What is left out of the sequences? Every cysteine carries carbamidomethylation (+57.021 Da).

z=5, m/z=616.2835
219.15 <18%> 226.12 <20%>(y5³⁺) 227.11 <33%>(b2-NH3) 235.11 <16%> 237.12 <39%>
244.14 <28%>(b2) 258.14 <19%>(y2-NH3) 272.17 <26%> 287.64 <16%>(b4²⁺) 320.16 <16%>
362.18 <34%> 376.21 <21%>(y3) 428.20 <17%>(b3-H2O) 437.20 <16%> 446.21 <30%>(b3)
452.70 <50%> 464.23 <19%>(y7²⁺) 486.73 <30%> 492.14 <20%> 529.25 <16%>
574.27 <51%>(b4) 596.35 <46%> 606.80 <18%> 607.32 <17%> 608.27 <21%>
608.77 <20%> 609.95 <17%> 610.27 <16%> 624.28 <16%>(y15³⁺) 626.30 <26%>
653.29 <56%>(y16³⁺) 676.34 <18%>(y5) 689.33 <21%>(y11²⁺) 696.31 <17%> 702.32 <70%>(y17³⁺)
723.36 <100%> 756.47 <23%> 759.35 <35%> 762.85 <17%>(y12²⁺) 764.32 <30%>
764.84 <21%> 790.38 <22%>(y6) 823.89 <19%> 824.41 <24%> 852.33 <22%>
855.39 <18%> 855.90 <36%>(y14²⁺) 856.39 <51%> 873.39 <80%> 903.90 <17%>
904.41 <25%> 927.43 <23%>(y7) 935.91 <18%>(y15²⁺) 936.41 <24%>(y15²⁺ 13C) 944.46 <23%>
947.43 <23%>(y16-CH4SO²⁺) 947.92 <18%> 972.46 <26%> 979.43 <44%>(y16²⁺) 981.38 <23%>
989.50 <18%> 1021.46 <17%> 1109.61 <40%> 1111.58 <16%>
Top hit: SRW[Oxidation]QEGNVFSCSVM[Oxidation]HEALHNHYTQK
Probability correct: 90%
Modified residues: oxidation on W3 and oxidation on M14; Chemical formula: C131H193N41O42S2; Calculated monoisotopic mass: 3076.3668 Da; Error: +4.6 ppm; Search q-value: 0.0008; Protein match: Immunoglobulin heavy constant gamma 4 (IGHG4, P01861); Position in protein: 295-319; Species: Homo sapiens; Observed mass: 3076.381 Da; Residues the ladder does not order: S1-R2, E5-V8, S12-V13, H15-L18, H21-Y22, T23-K25

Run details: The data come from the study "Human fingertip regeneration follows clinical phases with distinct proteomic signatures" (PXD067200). The biological source of the sample is Homo sapiens. Experimental condition: material: wound fluid; clinical group: fingertip amputation wound; treatment: silicone finger cap. Peptides were produced with trypsin as the protease. Spectrometer: Q Exactive HF.